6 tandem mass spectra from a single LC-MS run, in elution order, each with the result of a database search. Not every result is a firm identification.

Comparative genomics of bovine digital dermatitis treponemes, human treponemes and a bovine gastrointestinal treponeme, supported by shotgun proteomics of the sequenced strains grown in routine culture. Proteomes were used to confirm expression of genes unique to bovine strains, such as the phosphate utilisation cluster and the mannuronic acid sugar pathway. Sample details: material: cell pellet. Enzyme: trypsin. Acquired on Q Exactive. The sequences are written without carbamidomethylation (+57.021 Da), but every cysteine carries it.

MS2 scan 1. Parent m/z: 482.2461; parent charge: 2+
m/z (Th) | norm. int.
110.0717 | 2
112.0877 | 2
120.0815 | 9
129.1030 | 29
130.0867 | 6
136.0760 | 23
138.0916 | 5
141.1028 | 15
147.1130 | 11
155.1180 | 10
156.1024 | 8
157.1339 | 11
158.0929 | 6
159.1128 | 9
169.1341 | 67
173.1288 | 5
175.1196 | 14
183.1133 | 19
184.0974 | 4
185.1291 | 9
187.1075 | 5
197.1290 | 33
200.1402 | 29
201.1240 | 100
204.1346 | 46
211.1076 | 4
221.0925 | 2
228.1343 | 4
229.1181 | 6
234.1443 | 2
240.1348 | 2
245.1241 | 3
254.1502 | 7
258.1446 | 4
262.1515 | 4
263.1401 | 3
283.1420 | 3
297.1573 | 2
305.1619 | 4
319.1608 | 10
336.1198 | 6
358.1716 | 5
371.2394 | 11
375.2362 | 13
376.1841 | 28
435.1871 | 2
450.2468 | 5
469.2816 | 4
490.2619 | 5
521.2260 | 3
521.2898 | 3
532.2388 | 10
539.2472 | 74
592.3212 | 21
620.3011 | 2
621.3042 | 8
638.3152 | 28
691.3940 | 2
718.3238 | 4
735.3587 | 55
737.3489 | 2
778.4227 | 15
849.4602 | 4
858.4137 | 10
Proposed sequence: DLPVYGDGK
Probability correct: 0.99
Next best: nothing close
Mods: none | Calculated monoisotopic mass: 962.4709 Da | Cleavages seen: 7 of 8
Identified fragments: 129.1030 -> y1-H2O, 130.0867 -> y1-NH3, 136.0760 -> imm(Y), 147.1130 -> y1, 169.1341 -> internal-PV-CO, 187.1075 -> y2-NH3, 197.1290 -> internal-PV, 201.1240 -> a2, 204.1346 -> y2, 211.1076 -> b2-H2O, 221.0925 -> internal-YG, 229.1181 -> b2, 263.1401 -> internal-VY, 319.1608 -> y3, 336.1198 -> internal-YGD, 358.1716 -> y4-H2O, 376.1841 -> y4, 435.1871 -> internal-VYGD, 532.2388 -> internal-PVYGD, 539.2472 -> y5, 620.3011 -> y6-H2O, 638.3152 -> y6

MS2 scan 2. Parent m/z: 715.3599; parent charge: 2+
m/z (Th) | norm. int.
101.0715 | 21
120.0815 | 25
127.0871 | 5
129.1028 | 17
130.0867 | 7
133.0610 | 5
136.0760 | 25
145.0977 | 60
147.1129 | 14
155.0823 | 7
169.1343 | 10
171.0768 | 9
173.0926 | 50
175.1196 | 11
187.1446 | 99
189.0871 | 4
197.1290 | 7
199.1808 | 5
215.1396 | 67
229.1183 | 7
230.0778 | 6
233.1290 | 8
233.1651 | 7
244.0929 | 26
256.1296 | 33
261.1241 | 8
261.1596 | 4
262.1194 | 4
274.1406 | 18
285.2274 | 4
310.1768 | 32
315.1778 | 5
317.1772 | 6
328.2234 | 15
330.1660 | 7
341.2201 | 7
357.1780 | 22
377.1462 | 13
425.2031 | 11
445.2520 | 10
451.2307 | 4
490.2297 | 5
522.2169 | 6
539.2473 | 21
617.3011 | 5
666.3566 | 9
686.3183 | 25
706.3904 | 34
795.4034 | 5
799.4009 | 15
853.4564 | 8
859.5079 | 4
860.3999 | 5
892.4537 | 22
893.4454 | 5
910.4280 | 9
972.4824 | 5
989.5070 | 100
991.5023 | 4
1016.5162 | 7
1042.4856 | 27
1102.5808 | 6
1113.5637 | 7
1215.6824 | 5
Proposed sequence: TSAGPYFPLSSFR
Probability correct: 0.90
Next best: nothing close
Mods: none | Calculated monoisotopic mass: 1428.7038 Da | Cleavages seen: 6 of 12
Identified fragments: 120.0815 -> imm(F), 136.0760 -> imm(Y), 171.0768 -> b2-H2O, 175.1196 -> y1, 189.0871 -> b2, 706.3904 -> y6, 853.4564 -> y7, 1016.5162 -> y8, 1113.5637 -> y9
Looks chimeric with: TATIDQLFNDYK [z=2] - 147.1129 -> y1, 173.0926 -> b2, 274.1406 -> b3, 310.1768 -> y2, 425.2031 -> y3, 539.2473 -> y4, 686.3183 -> y5, 799.4009 -> y6, 1042.4856 -> y8

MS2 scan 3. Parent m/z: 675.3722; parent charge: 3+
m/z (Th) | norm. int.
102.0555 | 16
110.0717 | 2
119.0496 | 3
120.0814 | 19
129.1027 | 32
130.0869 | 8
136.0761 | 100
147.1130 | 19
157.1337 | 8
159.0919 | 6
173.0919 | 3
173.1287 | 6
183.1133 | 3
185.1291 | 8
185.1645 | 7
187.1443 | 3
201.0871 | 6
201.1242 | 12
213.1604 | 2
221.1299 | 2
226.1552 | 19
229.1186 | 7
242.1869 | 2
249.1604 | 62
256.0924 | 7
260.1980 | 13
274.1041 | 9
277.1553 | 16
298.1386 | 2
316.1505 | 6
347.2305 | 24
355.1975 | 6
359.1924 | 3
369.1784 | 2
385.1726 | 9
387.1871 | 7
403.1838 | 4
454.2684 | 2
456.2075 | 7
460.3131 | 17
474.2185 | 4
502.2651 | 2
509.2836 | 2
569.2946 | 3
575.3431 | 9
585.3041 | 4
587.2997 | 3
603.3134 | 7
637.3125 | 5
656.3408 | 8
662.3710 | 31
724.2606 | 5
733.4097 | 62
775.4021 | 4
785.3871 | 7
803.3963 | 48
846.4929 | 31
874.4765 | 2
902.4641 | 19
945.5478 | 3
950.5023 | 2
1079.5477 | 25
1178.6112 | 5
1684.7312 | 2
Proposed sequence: YLPKEFTAEVLASDLSLK
Probability correct: 0.99
Next best: nothing close
Mods: none | Calculated monoisotopic mass: 2023.0878 Da | Cleavages seen: 11 of 17
Identified fragments: 102.0555 -> imm(E), 120.0814 -> imm(F), 129.1027 -> y1-H2O, 130.0869 -> y1-NH3, 136.0761 -> imm(Y), 147.1130 -> y1, 157.1337 -> internal-LA-CO, 173.0919 -> internal-TA, 173.1287 -> internal-LS-CO, 183.1133 -> internal-LS-H2O, 185.1291 -> internal-LA, 185.1645 -> internal-VL-CO, 201.0871 -> internal-AE, 201.1242 -> internal-LS, 213.1604 -> internal-VL, 226.1552 -> internal-PK, 229.1186 -> internal-EV, 242.1869 -> y2-H2O, 249.1604 -> a2, 256.0924 -> internal-ASD-H2O, 260.1980 -> y2, 274.1041 -> internal-ASD, 277.1553 -> b2, 298.1386 -> internal-SDL-H2O, 316.1505 -> internal-SDL, 347.2305 -> y3, 355.1975 -> internal-PKE, 387.1871 -> internal-LASD, 403.1838 -> internal-SDLS, 460.3131 -> y4, 502.2651 -> internal-PKEF, 575.3431 -> y5, 603.3134 -> internal-PKEFT, 662.3710 -> y6, 733.4097 -> y7, 846.4929 -> y8, 874.4765 -> y16^2, 945.5478 -> y9, 950.5023 -> b8, 1079.5477 -> b9, 1178.6112 -> b10

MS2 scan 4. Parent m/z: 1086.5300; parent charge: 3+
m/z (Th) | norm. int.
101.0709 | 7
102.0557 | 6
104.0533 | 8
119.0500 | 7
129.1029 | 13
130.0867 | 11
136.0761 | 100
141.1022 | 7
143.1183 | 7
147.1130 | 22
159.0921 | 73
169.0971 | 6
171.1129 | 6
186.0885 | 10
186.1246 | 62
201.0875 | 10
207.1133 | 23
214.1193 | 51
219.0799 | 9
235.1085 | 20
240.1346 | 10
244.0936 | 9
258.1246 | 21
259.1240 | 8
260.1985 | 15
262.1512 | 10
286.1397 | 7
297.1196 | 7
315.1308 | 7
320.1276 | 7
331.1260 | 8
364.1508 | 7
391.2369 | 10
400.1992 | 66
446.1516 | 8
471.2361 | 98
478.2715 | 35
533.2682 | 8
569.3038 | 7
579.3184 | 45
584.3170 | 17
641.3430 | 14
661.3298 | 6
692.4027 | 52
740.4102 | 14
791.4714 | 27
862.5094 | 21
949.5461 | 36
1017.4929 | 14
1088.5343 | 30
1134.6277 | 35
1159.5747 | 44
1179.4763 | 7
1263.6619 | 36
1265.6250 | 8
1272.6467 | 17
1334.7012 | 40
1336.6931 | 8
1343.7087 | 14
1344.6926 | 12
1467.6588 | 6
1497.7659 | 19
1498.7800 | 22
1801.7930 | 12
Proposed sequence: ADLGAYQNRFEMAYNGIAIAAENLQAAESR
Probability correct: 0.90
Next best: nothing close
Mods: none | Calculated monoisotopic mass: 3256.5571 Da | Cleavages seen: 10 of 29
Identified fragments: 101.0709 -> imm(Q), 102.0557 -> imm(E), 104.0533 -> imm(M), 136.0761 -> imm(Y), 262.1512 -> y2, 533.2682 -> y5, 661.3298 -> y6, 1017.4929 -> y9, 1088.5343 -> y10, 1159.5747 -> y11, 1272.6467 -> y12, 1343.7087 -> y13, 1467.6588 -> b13, 1801.7930 -> b16
Looks chimeric with: NVWAIGVDSDQYEDGIYAEGQSAVLTSMIK [z=3] - 147.1130 -> y1, 214.1193 -> b2, 260.1985 -> y2, 391.2369 -> y3, 400.1992 -> b3, 471.2361 -> b4, 478.2715 -> y4, 579.3184 -> y5, 584.3170 -> b5, 641.3430 -> b6, 692.4027 -> y6, 740.4102 -> b7, 791.4714 -> y7, 862.5094 -> y8, 949.5461 -> y9, 1263.6619 -> y12, 1334.7012 -> y13, 1497.7659 -> y14

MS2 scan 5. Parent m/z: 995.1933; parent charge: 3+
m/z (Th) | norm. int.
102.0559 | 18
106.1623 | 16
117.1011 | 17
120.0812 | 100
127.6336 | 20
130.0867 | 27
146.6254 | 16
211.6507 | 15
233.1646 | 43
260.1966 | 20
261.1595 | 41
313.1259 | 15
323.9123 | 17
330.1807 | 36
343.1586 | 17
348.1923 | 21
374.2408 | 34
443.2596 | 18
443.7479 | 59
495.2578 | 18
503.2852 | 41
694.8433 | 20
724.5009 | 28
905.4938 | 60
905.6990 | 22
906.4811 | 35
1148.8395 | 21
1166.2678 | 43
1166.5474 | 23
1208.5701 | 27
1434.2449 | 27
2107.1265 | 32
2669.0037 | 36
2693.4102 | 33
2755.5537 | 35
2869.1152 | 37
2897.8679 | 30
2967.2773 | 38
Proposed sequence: LFSFLEGGEVELTVSAGAGTITSTLENLK
Probability correct: 0.90
Next best: nothing close
Mods: none | Calculated monoisotopic mass: 2982.5437 Da | Cleavages seen: 8 of 28
Identified fragments: 102.0559 -> imm(E), 120.0812 -> imm(F), 130.0867 -> y1-NH3, 233.1646 -> a2, 260.1966 -> y2, 261.1595 -> b2, 330.1807 -> b3-H2O, 343.1586 -> internal-GGEV, 348.1923 -> b3, 374.2408 -> y3, 495.2578 -> b4, 503.2852 -> y4, 905.4938 -> y8, 1208.5701 -> b11

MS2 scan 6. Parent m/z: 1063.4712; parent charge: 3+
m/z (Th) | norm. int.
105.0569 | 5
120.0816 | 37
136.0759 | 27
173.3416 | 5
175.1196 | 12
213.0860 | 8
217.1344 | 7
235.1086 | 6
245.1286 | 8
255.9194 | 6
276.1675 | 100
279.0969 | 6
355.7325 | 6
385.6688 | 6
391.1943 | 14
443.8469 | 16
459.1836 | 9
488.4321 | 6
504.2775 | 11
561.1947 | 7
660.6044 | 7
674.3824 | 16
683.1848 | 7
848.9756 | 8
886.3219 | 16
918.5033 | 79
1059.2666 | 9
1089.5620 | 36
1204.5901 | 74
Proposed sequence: DDFNSFM[Oxidation]PDYTMYDLIDGNPFAVLDTR
Probability correct: 0.50
Next best: DDFNSFMPDYTM[Oxidation]YDLIDGNPFAVLDTR (0.40)
Positional isomers that this scan does not fully resolve.
Identified fragments (first sequence): 120.0816 -> imm(F), 136.0759 -> imm(Y), 175.1196 -> y1, 213.0860 -> internal-PD, 217.1344 -> internal-PF-CO, 235.1086 -> internal-SF, 245.1286 -> internal-PF, 276.1675 -> y2, 279.0969 -> internal-DY, 391.1943 -> y3, 504.2775 -> y4, 561.1947 -> b5-H2O, 674.3824 -> y6, 918.5033 -> y8, 1089.5620 -> y10, 1204.5901 -> y11